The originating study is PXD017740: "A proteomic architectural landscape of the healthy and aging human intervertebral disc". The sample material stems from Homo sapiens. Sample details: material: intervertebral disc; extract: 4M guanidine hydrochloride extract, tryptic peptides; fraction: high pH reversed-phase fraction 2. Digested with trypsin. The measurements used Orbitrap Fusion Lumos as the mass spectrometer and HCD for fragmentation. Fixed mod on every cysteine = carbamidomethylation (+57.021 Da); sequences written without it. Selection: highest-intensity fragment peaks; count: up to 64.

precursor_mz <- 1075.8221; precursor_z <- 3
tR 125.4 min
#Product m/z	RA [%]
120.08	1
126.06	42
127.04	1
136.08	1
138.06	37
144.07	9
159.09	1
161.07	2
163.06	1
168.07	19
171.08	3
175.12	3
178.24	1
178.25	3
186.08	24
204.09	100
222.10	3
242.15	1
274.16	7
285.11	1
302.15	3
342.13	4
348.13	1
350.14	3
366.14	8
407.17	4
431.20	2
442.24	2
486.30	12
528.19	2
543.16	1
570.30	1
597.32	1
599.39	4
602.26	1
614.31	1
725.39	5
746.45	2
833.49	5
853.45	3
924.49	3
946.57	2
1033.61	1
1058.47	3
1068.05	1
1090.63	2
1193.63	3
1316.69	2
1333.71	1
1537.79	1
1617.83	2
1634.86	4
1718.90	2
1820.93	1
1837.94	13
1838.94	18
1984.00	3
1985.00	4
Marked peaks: -
Possible identities: unidentified
Precursor neutral mass: 3224.444 Da